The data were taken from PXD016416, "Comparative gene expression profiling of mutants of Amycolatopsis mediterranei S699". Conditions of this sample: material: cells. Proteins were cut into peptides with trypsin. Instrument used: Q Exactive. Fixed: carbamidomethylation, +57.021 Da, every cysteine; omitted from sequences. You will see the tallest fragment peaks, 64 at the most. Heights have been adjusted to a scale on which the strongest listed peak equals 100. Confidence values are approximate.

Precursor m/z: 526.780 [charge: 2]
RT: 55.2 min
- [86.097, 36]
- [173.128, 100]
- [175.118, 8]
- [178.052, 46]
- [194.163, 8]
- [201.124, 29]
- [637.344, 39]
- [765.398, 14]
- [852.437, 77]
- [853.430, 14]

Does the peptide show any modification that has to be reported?
Nope.

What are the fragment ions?
175.118: y1
637.344: y4
765.398: y5
852.437: y6
201.124: b2
173.128: a2
86.097: immonium L/I

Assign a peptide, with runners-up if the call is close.
SLSQYLWR (secure, 99%)

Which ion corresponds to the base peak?
The identity of the m/z 173.128 peak is a2: the first 2 residues (SL), charge 1+, minus CO.

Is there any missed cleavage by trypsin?
The peptide contains none.

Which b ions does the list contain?
b2.